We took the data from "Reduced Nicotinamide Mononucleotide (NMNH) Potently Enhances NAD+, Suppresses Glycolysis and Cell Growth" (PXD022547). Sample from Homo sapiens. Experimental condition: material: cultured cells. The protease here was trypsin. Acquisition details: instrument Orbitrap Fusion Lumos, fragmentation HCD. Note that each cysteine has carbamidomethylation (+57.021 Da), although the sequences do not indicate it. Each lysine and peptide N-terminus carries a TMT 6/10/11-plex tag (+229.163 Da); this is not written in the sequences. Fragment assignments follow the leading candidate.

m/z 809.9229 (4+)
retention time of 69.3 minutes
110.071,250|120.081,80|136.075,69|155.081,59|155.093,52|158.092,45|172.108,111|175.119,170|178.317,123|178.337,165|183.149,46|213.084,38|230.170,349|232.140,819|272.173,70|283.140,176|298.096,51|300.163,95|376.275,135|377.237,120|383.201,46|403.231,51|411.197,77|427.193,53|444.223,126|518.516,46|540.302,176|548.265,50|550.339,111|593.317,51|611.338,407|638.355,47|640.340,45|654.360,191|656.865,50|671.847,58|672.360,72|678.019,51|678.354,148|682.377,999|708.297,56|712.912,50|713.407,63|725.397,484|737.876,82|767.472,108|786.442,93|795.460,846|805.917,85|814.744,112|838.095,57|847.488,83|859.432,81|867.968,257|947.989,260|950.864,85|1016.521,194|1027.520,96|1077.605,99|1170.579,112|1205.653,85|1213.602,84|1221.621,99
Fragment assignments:
- y1, 175.119
- y2, 232.140
- y4, 444.223
- y6, 654.360
- y7, 725.397
- y11^2, 712.912
- y12^2, 786.442
- y13^2, 867.968
- y14^2, 947.989
- y15^2, 1016.521
- y15^3, 678.019
- y19^2, 1221.621
- y19^3, 814.744
- b1, 377.237
- b2, 540.302
- b3, 611.338
- b4, 682.377
- b5, 795.460
- b8, 1077.605
- b9, 1205.653
- b17^3, 838.095
- y1-17, 158.092
- y4-17, 427.193
- int. PG, 155.081
- int. PGQ, 283.140
- int. HC, 298.096
- int. PGQQ, 411.197
- immonium H, 110.071
- immonium F, 120.081
- immonium Y, 136.075
- intact tag, 230.170
- y11^2 iso1, 713.407
Putative peptide: FYAALPGQQHCYFLNKDAPLPDGR
Assignment confidence: 99%
PTMs: only the fixed ones | Formula: C143[13C]8H224N36[15N]2O39S | Calculated mass: 3235.6643 Da | Precursor error: -0.5 ppm | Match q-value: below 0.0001 | Source protein: Mediator of RNA polymerase II transcription subunit 1 (MED1, Q15648) | Residues: 363-386 | Protein's organism: Homo sapiens | Order not shown by the fragments: P6-Q8, L14-D17, P19-L20, P21-D22